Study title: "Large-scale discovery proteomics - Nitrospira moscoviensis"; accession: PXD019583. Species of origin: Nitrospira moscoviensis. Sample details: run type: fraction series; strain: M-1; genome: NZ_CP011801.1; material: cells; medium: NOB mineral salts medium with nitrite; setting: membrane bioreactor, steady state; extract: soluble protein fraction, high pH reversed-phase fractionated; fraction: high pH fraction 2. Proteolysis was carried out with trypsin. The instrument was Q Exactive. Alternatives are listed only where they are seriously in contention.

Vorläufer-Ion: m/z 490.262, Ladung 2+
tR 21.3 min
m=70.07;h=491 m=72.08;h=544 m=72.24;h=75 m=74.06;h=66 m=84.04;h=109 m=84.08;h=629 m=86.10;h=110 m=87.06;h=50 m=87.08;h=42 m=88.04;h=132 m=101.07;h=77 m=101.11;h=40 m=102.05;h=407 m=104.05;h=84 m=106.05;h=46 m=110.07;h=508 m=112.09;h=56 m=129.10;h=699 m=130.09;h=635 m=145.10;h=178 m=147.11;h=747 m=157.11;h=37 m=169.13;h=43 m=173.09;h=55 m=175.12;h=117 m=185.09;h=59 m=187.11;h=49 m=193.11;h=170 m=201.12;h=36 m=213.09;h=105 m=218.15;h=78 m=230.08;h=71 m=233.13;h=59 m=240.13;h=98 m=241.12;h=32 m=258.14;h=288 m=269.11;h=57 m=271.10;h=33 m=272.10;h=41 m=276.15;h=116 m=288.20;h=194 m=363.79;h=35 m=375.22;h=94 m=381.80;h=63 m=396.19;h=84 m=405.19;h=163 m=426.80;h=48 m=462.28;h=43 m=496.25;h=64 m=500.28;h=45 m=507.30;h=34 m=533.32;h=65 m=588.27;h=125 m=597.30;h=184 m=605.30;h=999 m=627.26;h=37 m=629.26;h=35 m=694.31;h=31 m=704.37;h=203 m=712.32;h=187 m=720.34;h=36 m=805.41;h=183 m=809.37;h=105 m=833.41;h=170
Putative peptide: RYGIDVEK
Posterior probability: 0.90
Lower-ranked matches: -
Modified residues: none; Elemental formula: C43H70N12O14; Monoisotopic mass: 978.5134 Da; Share of listed intensity explained: 60%; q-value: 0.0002; From protein: LysM domain-containing protein (NITMOv2_2298, A0A0K2GCW8); Residues: 188-195
Annotation:
72.08,immonium V
84.04,immonium E-H2O
84.08,immonium K-NH3
86.10,immonium L/I
88.04,immonium D
101.11,immonium K
102.05,immonium E
112.09,immonium R-NH3
129.10,y1-H2O
130.09,y1-NH3
147.11,y1
258.14,y2-H2O
276.15,y2
375.22,y3
588.27,b5-NH3
605.30,b5
704.37,b6
805.41,a7
833.41,b7
Probably mixed in: TAPDTSSFR [z=2] - b2 173.09, y1 175.12, y4 496.25, y5 597.30, y6 712.32, y7 809.37